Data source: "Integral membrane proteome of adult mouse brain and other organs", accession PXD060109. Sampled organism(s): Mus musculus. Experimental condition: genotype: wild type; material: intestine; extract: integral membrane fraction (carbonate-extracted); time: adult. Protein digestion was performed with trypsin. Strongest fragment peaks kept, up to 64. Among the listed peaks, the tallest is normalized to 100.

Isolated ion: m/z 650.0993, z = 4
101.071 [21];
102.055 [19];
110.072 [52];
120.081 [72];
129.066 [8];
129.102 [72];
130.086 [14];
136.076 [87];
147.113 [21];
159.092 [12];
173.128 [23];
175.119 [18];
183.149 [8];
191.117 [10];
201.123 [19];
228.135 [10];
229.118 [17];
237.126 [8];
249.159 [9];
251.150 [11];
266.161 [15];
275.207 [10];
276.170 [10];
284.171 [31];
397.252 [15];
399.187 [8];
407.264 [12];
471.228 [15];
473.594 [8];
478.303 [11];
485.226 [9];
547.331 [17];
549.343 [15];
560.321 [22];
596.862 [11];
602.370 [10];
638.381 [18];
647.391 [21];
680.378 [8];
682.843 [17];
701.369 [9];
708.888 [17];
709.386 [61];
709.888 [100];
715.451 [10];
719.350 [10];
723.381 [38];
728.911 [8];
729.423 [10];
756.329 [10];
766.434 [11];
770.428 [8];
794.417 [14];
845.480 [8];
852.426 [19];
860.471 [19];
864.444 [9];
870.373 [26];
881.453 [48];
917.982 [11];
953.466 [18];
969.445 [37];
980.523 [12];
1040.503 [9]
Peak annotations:
mz,ion
147.113,y1 +K
284.171,y2 +H
397.252,y3 +L
560.321,y4 +Y
723.381,y5 +Y
852.426,y6 +E
953.466,y7 +T
1040.503,y8 +S
602.370,b5
715.451,b6 +I
547.331,b9++ +LQH
596.862,b10++ +V
647.391,b11++ +T
728.911,b12++ +Y
129.102,y1-H2O
130.086,y1-NH3
266.161,y2-H2O
638.381,b11-H2O++
770.428,b13-H2O++
101.071,immonium Q
102.055,immonium E
110.072,immonium H
120.081,immonium F
136.076,immonium Y
Sequence: KVLNFILQHVTYTSTEYYLHK [very high]
PTMs: none | Chemical formula: C123H185N29O33 | Calculated mass: 2596.3690 Da | Explained intensity: 48% | Bond coverage: 14 of 20 | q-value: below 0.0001 | Measured neutral mass: 2596.368 Da
Likely interfering peptide: GAM[Oxidation]LTHENVVSNMAAFLK, charge 3, m/z 650.33; its peaks: b2 129.066, y3 407.264, y4 478.303, y5 549.343, y6 680.378, b7 756.329, y7 794.417, b8 870.373, y8 881.453, b9 969.445, y9 980.523